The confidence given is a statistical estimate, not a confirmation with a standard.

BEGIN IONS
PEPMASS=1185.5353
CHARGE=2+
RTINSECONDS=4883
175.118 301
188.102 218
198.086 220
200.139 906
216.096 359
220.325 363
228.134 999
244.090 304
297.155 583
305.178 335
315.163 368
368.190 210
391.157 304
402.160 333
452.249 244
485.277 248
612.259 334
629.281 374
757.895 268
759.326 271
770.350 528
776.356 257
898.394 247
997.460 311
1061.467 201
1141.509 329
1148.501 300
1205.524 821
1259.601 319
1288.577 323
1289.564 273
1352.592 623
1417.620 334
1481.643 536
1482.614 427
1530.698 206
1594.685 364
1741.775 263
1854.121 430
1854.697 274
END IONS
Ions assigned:
- y3, 305.178
- y4, 452.249
- y7, 770.350
- y8, 898.394
- y9, 1061.467
- y10, 1148.501
- y11, 1205.524
- y12, 1352.592
- y13, 1481.643
- y15, 1741.775
- b2, 228.134
- b3, 315.163
- b6, 629.281
- b7, 776.356
- b3-H2O, 297.155
- b4-H2O, 368.190
- b6-NH3, 612.259
- b7-NH3, 759.326
- a2, 200.139
- internal-NE-CO, 216.096
- internal-NE, 244.090
- internal-NEF, 391.157
- internal-SANE, 402.160
Top hit: NISANEFLEFGSYQGNM(+15.99)FGTK
Match probability: 99%
Runners-up: none in contention
Modifications: oxidation on M17
Formula: C105H152N26O35S
Monoisotopic mass: 2369.0634 Da
Precursor error: -3.1 ppm
Explained intensity: 65%
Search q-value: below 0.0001
Protein match: 55 kDa erythrocyte membrane protein (MPP1, Q00013)
Residues: 342-362
Organism: Homo sapiens
Observed mass: 2369.056 Da
Stretches of unproven order: N1-I2, A4-E6, G15-M17, G19-K21

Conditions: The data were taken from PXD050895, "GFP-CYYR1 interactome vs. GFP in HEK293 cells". Species of origin: Homo sapiens. The sample: strain: HEK293; material: cell lysate; extract: GFP-Trap affinity pull-down. Digest: trypsin. Tandem mass spectra were obtained on Q Exactive HF-X by means of HCD fragmentation.